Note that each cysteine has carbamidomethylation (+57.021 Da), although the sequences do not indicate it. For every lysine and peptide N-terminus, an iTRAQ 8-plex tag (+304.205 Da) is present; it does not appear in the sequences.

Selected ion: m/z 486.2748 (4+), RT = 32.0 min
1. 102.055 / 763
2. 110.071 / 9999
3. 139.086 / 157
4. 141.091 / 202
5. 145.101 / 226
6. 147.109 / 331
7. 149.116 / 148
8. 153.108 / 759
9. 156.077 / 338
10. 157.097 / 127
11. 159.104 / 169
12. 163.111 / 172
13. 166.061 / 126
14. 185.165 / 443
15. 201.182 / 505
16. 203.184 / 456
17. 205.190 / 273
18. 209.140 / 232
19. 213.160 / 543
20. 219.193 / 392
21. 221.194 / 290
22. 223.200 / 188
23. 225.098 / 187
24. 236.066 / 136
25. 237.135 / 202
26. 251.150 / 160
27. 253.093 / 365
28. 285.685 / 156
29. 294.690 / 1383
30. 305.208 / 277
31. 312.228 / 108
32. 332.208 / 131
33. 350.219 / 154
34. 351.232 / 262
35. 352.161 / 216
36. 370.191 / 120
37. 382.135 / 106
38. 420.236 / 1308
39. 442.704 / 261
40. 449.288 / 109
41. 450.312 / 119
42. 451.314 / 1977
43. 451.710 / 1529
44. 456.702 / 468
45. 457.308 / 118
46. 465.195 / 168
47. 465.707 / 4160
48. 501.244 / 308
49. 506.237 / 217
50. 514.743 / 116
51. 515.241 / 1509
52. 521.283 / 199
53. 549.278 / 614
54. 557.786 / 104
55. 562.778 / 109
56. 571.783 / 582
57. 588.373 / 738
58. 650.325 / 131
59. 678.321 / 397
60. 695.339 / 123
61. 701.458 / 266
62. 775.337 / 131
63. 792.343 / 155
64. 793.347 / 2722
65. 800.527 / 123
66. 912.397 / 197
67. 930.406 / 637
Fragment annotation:
y1	451.314
y2	588.373
y2^2	294.690
y3	701.458
y3^2	351.232
y4	800.527
y5^2	457.308
y5^3	305.208
b1	420.236
b2	549.278
b3	678.321
b4	793.347
b5	930.406
b5^2	465.707
b6^2	515.241
b7^2	571.783
b4-18	775.337
b5-18	912.397
b5-18^2	456.702
b6-18^2	506.237
b7-18^2	562.778
a2	521.283
a3	650.325
VL-28 internal	185.165
HV-28 internal	209.140
VL internal	213.160
DH-28 internal	225.098
HV internal	237.135
LH internal	251.150
DH internal	253.093
VLV internal	312.228
HVL internal	350.219
DHV internal	352.161
EDH internal	382.135
HVLV internal	449.288
Imm-E	102.055
Imm-H	110.071
Best candidate: DEEDHVLVLHK [secure, 99%]
Modified residues: only the fixed ones | Molecular formula: C72[13C]14H140N22[15N]2O26 | Calculated monoisotopic mass: 1941.0781 Da | Explained intensity: 79% | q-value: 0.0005 | Measured neutral mass: 1941.070 Da | Cleavage: one end was not made by the enzyme

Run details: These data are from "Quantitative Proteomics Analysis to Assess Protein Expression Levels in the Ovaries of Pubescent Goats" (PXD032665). The specimen is from Capra hircus. The study compares ovarian protein abundance between prepubertal and pubertal goats of an indigenous breed to find proteins linked to puberty onset. Left ovaries from three prepubertal and three pubertal goats were labelled with iTRAQ, pooled and analysed together by LC-MS/MS. The sample: strain: Anhui white goat; material: ovary; itraq mix: prepubertal and pubertal ovaries. Digestion: trypsin. MS used: Q Exactive HF.